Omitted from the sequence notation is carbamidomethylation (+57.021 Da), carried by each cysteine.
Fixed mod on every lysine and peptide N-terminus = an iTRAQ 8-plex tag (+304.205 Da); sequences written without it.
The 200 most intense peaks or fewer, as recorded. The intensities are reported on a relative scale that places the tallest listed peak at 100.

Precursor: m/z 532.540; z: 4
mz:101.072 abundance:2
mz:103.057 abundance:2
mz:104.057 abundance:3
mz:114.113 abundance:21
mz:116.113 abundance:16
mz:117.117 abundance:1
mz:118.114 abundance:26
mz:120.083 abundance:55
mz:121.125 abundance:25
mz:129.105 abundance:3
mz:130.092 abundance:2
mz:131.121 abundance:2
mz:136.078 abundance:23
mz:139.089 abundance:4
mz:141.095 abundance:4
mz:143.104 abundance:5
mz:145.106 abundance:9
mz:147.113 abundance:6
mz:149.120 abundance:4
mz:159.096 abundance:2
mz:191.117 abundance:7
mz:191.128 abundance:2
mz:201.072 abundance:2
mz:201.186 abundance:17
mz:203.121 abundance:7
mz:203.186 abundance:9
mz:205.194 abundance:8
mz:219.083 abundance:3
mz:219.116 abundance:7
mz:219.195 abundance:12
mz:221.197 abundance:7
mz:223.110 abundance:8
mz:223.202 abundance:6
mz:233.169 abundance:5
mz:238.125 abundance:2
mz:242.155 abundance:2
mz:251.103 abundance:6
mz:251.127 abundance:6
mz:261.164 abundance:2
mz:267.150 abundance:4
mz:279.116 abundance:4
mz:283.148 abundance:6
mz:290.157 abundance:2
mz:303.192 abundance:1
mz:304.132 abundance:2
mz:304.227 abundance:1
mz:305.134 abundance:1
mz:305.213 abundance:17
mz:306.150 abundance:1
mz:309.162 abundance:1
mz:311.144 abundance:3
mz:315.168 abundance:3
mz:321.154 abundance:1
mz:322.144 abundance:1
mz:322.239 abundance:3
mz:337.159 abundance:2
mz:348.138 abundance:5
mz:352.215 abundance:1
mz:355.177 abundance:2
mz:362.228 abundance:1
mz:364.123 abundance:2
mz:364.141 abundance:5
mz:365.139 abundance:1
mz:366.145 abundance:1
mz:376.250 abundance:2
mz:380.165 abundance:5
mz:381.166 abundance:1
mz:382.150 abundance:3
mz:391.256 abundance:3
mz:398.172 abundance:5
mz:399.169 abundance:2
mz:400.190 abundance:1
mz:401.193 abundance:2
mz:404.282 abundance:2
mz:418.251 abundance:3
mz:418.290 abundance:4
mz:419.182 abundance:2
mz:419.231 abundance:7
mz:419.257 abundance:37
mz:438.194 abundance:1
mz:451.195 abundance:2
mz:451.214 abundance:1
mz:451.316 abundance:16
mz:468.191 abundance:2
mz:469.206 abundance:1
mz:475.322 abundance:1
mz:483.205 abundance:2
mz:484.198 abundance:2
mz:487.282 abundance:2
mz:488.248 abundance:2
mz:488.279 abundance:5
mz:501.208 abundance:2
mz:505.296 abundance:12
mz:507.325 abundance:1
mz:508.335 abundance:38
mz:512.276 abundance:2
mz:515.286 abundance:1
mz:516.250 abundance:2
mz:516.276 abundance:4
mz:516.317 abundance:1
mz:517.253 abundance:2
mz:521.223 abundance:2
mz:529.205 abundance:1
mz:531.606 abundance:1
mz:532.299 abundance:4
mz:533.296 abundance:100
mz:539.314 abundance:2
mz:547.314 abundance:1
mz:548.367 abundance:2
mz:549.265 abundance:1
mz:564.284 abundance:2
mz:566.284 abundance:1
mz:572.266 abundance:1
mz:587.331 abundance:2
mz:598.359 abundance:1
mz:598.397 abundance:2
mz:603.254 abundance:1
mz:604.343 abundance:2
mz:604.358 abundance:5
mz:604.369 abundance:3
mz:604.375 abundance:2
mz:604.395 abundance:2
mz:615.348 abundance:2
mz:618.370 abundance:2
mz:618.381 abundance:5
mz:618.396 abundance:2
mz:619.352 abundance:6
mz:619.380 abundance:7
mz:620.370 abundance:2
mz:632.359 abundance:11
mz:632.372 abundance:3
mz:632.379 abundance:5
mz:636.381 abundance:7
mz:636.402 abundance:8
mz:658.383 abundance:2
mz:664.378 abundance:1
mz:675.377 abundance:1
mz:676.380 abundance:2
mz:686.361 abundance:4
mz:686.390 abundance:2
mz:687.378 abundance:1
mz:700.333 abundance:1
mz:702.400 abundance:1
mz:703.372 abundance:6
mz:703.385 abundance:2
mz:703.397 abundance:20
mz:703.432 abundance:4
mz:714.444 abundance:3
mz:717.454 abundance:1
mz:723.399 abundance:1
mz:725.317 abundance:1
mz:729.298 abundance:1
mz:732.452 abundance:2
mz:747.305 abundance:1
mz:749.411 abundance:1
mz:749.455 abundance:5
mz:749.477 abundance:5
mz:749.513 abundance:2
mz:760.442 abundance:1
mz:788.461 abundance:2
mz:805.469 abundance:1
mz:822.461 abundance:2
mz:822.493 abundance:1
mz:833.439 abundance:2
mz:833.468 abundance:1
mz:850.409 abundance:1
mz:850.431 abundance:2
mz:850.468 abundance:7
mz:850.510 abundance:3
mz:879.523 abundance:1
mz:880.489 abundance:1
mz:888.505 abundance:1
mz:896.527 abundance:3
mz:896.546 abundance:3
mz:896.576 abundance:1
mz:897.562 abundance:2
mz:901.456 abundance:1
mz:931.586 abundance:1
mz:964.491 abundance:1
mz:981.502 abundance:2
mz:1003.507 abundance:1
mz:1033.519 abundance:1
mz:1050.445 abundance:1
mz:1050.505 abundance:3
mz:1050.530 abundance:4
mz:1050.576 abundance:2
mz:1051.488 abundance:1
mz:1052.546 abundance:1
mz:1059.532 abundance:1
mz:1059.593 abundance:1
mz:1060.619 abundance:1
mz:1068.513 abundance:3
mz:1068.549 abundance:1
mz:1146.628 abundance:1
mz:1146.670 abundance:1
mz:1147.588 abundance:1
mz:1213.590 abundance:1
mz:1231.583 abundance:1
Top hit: NNVAFMSYFLQGK (99%)
Modifications: only the fixed ones; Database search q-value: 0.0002; Precursor neutral mass: 2126.131 Da; Order not shown by the fragments: N2-V3
Peaks accounted for: 114.113 = reporter, 116.113 = reporter, 117.117 = reporter, 118.114 = reporter, 136.078 = immonium Y, 305.213 = intact tag, 348.138 = int. FMS-H2O, 366.145 = int. FMS, 391.256 = a1, 398.172 = int. SYF, 419.257 = b1, 451.316 = y1, 505.296 = a2, 508.335 = y2, 515.286 = b2-H2O, 516.276 = b2-NH3, 529.205 = int. FMSY, 604.369 = a3, 615.348 = b3-NH3, 618.381 = y3-H2O, 619.380 = y3-NH3, 632.372 = b3, 636.402 = y3, 686.361 = b4-NH3, 703.397 = b4, 732.452 = y4-NH3, 749.477 = y4, 833.439 = b5-NH3, 850.468 = b5, 879.523 = y5-NH3, 896.546 = y5, 964.491 = b6-NH3, 981.502 = b6, 1050.530 = b7-H2O, 1059.593 = y6, 1068.549 = b7, 1146.628 = y7, 1213.590 = b8-H2O, 1231.583 = b8

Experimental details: Organism(s): Felis catus. Experimental condition: time: 7 days post-infection. For digestion, trypsin was used. Run on TripleTOF 5600.